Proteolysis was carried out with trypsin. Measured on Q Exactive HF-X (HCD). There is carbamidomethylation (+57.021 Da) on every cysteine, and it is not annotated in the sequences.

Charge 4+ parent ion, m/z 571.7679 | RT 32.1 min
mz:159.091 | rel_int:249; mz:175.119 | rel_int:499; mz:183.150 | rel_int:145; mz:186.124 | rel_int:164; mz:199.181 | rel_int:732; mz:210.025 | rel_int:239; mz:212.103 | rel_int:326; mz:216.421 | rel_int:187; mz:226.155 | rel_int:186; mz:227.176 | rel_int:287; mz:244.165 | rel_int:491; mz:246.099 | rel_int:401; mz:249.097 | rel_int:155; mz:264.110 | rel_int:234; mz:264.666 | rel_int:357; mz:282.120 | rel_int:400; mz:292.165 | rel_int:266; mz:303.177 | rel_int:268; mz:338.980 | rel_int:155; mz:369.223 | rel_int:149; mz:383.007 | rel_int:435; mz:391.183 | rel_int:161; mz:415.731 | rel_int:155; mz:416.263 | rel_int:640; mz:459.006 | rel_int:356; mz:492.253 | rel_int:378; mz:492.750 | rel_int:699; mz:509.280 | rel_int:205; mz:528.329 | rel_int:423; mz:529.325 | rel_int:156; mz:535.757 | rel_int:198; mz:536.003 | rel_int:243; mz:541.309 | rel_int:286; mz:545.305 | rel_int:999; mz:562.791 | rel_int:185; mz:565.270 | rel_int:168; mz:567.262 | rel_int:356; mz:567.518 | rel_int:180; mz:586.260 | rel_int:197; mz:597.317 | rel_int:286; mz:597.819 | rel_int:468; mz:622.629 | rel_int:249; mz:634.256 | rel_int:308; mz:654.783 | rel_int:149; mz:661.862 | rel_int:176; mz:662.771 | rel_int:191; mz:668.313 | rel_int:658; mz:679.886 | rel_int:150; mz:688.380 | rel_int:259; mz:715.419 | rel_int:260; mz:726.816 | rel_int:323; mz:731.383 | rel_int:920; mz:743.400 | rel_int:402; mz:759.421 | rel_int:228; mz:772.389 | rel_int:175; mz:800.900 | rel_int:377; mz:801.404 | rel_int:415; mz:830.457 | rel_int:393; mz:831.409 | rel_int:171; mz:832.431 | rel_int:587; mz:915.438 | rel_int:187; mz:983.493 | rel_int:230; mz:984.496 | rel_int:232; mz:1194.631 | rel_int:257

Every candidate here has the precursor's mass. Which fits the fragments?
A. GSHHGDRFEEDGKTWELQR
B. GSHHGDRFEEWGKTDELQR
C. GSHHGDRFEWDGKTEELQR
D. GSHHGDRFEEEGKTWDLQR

A - GSHHGDRFEEDGKTWELQR.

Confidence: 99%
Peak labels: 159.091 (immonium W) | 175.119 (y1) | 264.110 (b3-H2O) | 282.120 (b3) | 303.177 (y2) | 416.263 (y3) | 509.280 (y8++) | 535.757 (y17++++) | 536.003 (y17++++ isotope) | 545.305 (y4) | 567.262 (precursor-H2O++++) | 567.518 (precursor-NH3++++) | 622.629 (y15+++) | 634.256 (b11++) | 662.771 (b12++) | 668.313 (y16+++) | 726.816 (b13++) | 731.383 (y5) | 832.431 (y6)